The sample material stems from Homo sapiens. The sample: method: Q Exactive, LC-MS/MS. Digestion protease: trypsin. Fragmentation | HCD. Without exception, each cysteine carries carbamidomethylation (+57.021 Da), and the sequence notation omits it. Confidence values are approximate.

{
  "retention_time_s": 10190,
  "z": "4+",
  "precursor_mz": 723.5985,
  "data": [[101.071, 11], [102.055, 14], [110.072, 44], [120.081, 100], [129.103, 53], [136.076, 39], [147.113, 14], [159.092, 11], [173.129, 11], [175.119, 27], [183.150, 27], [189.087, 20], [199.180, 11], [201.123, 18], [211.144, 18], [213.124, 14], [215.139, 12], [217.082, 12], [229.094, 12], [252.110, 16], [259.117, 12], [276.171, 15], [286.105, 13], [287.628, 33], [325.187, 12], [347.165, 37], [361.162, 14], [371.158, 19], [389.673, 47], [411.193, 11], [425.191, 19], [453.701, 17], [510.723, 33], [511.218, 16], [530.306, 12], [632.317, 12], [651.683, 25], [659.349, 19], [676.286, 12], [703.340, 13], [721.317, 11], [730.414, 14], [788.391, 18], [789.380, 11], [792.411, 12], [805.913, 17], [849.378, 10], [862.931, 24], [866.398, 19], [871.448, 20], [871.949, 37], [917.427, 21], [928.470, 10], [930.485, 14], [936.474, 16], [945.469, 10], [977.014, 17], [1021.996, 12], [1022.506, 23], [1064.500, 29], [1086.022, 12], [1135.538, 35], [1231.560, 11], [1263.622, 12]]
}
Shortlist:
- HNHQGFGAGNFNSLFKAFEEEQNLR (confidence 0.99)
Formula: C128H183N39O39; Theoretical neutral mass: 2890.3535 Da; Precursor mass error: +3.9 ppm; Protein: 4-hydroxyphenylpyruvate dioxygenase (HPD, P32754); Location: 354-378; Species: Homo sapiens; Neutral mass: 2890.365 Da; Residues the ladder does not order: H1-N2, H3-Q4, S13-F15, Q22-L24
Ion assignments: immonium Q = 101.07 | immonium E = 102.06 | immonium H = 110.07 | immonium F = 120.08 | int SL-28 = 173.13 | y_1 = 175.12 | int SL = 201.12 | b_2 = 252.11 | b_4(2+) = 259.12 | int FK = 276.17 | b_5(2+) = 287.63 | b_6(2+) = 361.16 | b_3-18 = 371.16 | b_7(2+) = 389.67 | b_8(2+) = 425.19 | b_9(2+) = 453.70 | b_10(2+) = 510.72 | y_4 = 530.31 | y_10(2+) = 632.32 | y_5 = 659.35 | b_13-17(2+) = 676.29 | b_6 = 721.32 | y_6 = 788.39 | y_13(2+) = 805.91 | b_8 = 849.38 | y_14(2+) = 862.93 | y_7 = 917.43 | y_15(2+) = 936.47 | y_17(2+) = 1022.00 | y_17(2+) iso1 = 1022.51 | y_8 = 1064.50 | y_19(2+) = 1086.02 | y_9 = 1135.54 | y_10 = 1263.62